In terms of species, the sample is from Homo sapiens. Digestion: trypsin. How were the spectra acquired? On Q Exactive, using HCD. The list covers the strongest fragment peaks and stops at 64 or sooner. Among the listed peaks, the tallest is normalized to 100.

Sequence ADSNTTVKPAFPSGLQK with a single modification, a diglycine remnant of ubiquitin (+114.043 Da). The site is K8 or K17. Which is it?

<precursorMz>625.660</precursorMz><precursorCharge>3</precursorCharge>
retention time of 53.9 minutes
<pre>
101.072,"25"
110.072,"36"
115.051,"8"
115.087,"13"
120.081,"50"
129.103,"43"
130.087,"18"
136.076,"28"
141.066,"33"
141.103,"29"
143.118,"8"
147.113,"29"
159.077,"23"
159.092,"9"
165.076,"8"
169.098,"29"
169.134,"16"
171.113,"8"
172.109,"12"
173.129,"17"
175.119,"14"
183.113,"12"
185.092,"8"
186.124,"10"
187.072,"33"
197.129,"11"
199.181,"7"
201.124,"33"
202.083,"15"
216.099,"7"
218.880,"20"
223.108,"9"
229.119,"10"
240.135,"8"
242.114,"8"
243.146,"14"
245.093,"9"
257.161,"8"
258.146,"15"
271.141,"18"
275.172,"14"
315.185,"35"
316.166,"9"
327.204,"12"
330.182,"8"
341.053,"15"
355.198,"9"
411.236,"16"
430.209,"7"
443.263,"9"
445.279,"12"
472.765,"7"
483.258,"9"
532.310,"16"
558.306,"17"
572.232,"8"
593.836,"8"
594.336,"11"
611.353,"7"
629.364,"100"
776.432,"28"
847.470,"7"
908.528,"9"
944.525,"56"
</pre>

The modification is on K8: ADSNTTVK(+114.04)PAFPSGLQK. y6^2+ at 315.185, y6 at 629.364 and y9 at 944.525 will fit K8 but will not fit K17.

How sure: 0.99
Matched peaks: 101.072 -> imm(Q), 120.081 -> imm(F), 129.103 -> y1-H2O, 130.087 -> y1-NH3, 141.103 -> internal PA-CO, 143.118 -> internal GL-CO, 147.113 -> y1, 159.077 -> a2, 169.098 -> internal PA, 171.113 -> internal GL, 173.129 -> internal TV-CO, 183.113 -> internal TV-H2O, 185.092 -> internal PS, 187.072 -> b2, 201.124 -> internal TV, 202.083 -> internal SN, 216.099 -> internal NT, 242.114 -> internal PSG, 257.161 -> y2-H2O, 258.146 -> y2-NH3, 275.172 -> y2, 315.185 -> y6^2+, 316.166 -> internal PAF, 355.198 -> internal PSGL, 411.236 -> internal K(+114.04)PA, 443.263 -> internal TVK(+114.04), 445.279 -> y4, 472.765 -> y9^2+, 483.258 -> internal PSGLQ, 532.310 -> y5, 558.306 -> internal K(+114.04)PAF, 572.232 -> b6-H2O, 593.836 -> y10^2+, 594.336 -> y10^2+ 13C, 611.353 -> y6-H2O, 629.364 -> y6, 776.432 -> y7, 847.470 -> y8, 944.525 -> y9